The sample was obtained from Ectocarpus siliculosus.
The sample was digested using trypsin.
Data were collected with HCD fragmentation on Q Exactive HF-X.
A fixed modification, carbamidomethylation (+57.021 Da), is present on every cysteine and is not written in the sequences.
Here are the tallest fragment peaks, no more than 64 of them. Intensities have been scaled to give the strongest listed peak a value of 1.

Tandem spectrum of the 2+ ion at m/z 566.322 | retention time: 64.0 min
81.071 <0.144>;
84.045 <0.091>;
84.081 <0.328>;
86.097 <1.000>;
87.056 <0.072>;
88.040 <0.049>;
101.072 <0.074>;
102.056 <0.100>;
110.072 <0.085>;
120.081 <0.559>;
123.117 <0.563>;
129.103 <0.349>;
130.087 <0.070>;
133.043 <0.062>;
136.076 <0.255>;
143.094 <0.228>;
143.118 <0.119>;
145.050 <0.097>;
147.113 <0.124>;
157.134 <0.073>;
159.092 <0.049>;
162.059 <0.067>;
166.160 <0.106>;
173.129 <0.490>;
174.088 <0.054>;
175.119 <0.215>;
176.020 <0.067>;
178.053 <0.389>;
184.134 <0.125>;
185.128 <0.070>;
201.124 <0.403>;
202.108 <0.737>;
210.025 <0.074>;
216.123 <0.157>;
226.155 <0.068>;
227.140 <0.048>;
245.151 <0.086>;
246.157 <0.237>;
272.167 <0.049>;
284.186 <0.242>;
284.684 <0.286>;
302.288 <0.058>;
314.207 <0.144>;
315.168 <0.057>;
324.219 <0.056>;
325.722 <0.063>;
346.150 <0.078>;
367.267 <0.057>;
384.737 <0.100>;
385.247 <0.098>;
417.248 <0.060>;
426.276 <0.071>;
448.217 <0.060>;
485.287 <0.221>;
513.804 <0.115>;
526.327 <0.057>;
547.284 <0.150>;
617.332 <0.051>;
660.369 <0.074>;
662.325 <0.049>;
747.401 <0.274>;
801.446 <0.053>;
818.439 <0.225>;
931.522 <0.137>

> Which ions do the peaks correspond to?
175.119 y1+ +R
246.157 y2+ +A
448.217 y4+ +SD
547.284 y5+ +V
660.369 y6+ +I
747.401 y7+ +S
818.439 y8+ +A
931.522 y9+ +I
201.124 b2+ +SI
314.207 b3+ +I
385.247 b4+ +A
513.804 y10-H2O++
173.129 a2+
86.097 L/I immonium
88.040 D immonium

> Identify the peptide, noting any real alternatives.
{"SIIASIVSDAR": 0.99}

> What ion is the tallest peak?
At m/z 86.097: L/I immonium, corresponding to the immonium ion of leucine or isoleucine.

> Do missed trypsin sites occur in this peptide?
Zero.

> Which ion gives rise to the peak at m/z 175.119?
m/z 175.119 = y1+; the last residue (R), charge 1+.

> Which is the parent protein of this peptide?
TOG domain-containing protein (Esi_0029_0108, D7FVD2), residues 2097 to 2107.